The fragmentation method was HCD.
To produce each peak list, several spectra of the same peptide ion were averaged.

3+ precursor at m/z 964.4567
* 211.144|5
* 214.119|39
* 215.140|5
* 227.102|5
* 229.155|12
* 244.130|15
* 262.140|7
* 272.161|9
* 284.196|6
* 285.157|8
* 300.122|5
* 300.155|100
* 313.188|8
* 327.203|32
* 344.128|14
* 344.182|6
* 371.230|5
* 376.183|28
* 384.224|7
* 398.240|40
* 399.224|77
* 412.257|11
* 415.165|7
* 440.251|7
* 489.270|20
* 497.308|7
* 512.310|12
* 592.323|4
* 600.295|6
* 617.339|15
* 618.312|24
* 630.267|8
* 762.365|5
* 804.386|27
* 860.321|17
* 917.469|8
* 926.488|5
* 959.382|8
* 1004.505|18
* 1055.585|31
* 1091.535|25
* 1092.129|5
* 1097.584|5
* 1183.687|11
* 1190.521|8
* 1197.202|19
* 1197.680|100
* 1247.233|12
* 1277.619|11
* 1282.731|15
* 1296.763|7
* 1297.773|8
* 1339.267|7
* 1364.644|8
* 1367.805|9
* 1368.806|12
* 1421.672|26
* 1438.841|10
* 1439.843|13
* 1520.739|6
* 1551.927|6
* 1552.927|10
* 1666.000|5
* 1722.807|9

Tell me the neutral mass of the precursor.
In daltons, 2890.348, from (m/z − 1.00728) × 3.

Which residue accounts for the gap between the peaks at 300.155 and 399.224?
The observed gap, 99.069, agrees with the residue mass of valine (V), 99.068.

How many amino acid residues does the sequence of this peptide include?
Number of residues: 26.

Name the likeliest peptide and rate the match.
DAIVIPMDAGWSDVGSWSSLWEINDK
Assignment confidence: 99%
Other possibilities: none

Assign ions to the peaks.
300.155 (b3), 399.224 (b4), 376.183 (y3), 804.386 (y6), 1421.672 (y12), 1091.535 (y9), 618.312 (y5), 489.270 (y4), 1004.505 (y8), 244.130 (y2-H2O), 344.128 (internal-PMD), 512.310 (b5), 1277.619 (y10), 272.161 (a3), 1722.807 (y15), 917.469 (y7), 1364.644 (y11), 1190.521 (y21^2), 262.140 (y2), 415.165 (internal-PMDA), 600.295 (y5-H2O), 1520.739 (y13), 284.196 (internal-AIV), 211.144 (internal-IP), 371.230 (a4)

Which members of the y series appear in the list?
y2, y3, y4, y5, y6, y7, y8, y9, y10, y11, y12, y13, y15 and y21.

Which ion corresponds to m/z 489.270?
m/z 489.270 represents y4, namely the last 4 residues (INDK), charge 1+.

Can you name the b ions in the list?
b3, b4 and b5.